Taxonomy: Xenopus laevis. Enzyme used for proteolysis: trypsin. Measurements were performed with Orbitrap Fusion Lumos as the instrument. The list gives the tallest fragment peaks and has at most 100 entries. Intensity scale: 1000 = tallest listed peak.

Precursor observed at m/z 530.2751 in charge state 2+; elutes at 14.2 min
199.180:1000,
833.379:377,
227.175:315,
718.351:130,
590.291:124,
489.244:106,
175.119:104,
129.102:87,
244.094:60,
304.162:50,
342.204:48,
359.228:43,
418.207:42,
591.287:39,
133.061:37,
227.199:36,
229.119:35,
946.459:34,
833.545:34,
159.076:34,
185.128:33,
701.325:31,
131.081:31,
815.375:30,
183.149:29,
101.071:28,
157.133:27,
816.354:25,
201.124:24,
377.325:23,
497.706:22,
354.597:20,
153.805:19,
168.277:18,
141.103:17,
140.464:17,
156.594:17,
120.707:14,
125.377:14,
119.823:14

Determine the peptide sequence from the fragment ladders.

In neutral form, the 2+ precursor at m/z 530.2751 has a mass of 1058.536 Da.

The y series goes from the C-terminus, and its starting value is water plus a proton (19.018):
y1 175.119: +156.101 = R
y2 304.162: +129.043 = E
y3 418.207: +114.045 = N
y4 489.244: +71.037 = A
y5 590.291: +101.047 = T
y6 718.351: +128.060 = Q
y7 833.379: +115.028 = D
y8 946.459: +113.080 = L/I
End of the y ladder to MH+: 113.08 = L/I

Here is the b series, read from the N-terminus and starting from a proton (1.007):
b2 227.175: +226.168 = maybe L/I + L/I
b3 342.204: +115.029 = D

The peptide comes out as LLDQTANER, calculated mass 1058.536 Da. These steps cannot tell L from I.

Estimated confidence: secure
Assignments: 101.071 (immonium Q); 175.119 (y1); 199.180 (a2); 201.124 (internal-LD-CO); 227.175 (b2); 229.119 (internal-LD); 244.094 (internal-DQ); 304.162 (y2); 342.204 (b3); 418.207 (y3); 489.244 (y4); 590.291 (y5); 701.325 (y6-NH3); 718.351 (y6); 815.375 (y7-H2O); 816.354 (y7-NH3); 833.379 (y7); 946.459 (y8)